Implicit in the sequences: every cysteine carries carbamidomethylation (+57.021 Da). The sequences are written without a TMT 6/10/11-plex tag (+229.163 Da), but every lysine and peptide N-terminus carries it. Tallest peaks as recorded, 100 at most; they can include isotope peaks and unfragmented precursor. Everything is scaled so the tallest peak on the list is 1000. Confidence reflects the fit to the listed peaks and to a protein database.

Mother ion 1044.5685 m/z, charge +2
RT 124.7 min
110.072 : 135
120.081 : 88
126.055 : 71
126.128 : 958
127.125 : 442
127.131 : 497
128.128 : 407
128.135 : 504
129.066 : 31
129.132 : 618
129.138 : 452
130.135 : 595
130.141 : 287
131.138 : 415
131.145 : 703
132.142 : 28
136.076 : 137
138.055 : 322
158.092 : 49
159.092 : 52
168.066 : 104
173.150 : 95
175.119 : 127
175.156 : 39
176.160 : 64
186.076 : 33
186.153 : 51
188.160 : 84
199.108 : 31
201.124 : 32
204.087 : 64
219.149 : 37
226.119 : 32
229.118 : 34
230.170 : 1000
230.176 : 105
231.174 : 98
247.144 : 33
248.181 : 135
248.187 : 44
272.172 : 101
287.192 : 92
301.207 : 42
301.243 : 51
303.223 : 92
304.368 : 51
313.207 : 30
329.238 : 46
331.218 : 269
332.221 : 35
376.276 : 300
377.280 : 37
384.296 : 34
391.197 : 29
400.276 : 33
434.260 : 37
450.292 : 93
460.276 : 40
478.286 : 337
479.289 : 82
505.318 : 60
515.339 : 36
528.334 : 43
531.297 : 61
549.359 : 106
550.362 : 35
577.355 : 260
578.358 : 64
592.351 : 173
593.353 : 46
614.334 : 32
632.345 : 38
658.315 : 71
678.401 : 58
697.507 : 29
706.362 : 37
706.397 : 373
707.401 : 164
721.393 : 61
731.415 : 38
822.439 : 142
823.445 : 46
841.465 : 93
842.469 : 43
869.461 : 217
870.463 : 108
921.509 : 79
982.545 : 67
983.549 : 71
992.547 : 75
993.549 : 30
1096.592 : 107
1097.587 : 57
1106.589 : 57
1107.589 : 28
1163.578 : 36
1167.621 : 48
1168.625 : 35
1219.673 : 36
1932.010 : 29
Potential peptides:
#1 TFVEYLNAVTESEK (prob. 99%)
Modified residues: only the fixed ones | Formula: C89[13C]8H152N18[15N]2O30 | Error: +1.5 ppm | Backbone bonds with an ion: 13 of 13 | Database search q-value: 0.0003 | Measured neutral mass: 2087.122 Da
Peak annotations: 376.276 = y1, 505.318 = y2, 592.351 = y3, 721.393 = y4, 822.439 = y5, 921.509 = y6, 992.547 = y7, 1106.589 = y8, 1219.673 = y9, 331.218 = b1, 478.286 = b2, 577.355 = b3, 706.397 = b4, 869.461 = b5, 982.545 = b6, 1096.592 = b7, 1167.621 = b8, 460.276 = b2-H2O, 303.223 = a1, 450.292 = a2, 549.359 = a3, 678.401 = a4, 841.465 = a5, 201.124 = int(VT), 219.149 = int(FV-CO), 229.118 = int(VE), 247.144 = int(FV), 391.197 = int(YLN), 120.081 = imm. F, 136.076 = imm. Y, 230.170 = whole tag, 126.128 = reporter, 127.125 = reporter, 127.131 = reporter, 128.128 = reporter, 128.135 = reporter, 129.132 = reporter, 129.138 = reporter, 130.135 = reporter, 130.141 = reporter, 131.138 = reporter, 131.145 = reporter, 132.142 = reporter 13C, 231.174 = whole tag 13C, 332.221 = b1 13C, 377.280 = y1 13C, 479.289 = b2 13C, 550.362 = a3 13C, 578.358 = b3 13C, 593.353 = y3 13C, 707.401 = b4 13C, 823.445 = y5 13C, 842.469 = a5 13C, 870.463 = b5 13C, 983.549 = b6 13C, 993.549 = y7 13C, 1097.587 = b7 13C, 1107.589 = y8 13C, 1168.625 = b8 13C

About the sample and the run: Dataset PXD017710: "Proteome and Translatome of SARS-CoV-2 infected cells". Sample origin: Homo sapiens. Sample details: run type: fraction series; material: cells; fraction: 5. Protease for the digest: trypsin. Instrument: Q Exactive HF; fragmentation: HCD.